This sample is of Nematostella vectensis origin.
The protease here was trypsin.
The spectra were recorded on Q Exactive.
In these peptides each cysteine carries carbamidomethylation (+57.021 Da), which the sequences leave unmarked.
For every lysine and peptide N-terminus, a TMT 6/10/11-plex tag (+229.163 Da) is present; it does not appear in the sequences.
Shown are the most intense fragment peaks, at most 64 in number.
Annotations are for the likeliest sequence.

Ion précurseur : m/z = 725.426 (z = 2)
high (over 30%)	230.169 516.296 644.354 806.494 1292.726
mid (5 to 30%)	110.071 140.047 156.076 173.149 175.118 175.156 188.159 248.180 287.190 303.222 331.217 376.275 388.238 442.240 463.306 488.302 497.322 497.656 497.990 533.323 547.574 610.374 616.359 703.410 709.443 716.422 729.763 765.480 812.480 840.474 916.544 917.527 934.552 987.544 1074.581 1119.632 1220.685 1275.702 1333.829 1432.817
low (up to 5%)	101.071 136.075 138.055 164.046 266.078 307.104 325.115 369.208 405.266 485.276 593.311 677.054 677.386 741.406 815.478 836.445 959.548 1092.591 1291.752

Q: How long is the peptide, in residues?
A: 9 residues in total.

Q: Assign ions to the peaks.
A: {"230.169": "tag ion", "806.494": "y5+", "644.354": "b4+", "516.296": "b3+", "376.275": "y1+", "463.306": "y2+", "610.374": "y3+", "616.359": "a4+", "331.217": "b1+", "840.474": "b6+", "488.302": "a3+", "388.238": "b2+", "1119.632": "y8+", "987.544": "b7+", "716.422": "p-H2O++", "303.222": "a1+", "917.527": "y6-NH3+", "812.480": "a6+", "934.552": "y6+", "709.443": "y4+", "1074.581": "b8+", "916.544": "y6-H2O+", "959.548": "a7+", "101.071": "Imm-Q", "741.406": "b5+"}

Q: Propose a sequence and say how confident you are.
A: TGQQPVFSK
Chance of being right: 99%
Not ruled out: none in contention

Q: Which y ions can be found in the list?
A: y1, y2, y3, y4, y5, y6 and y8.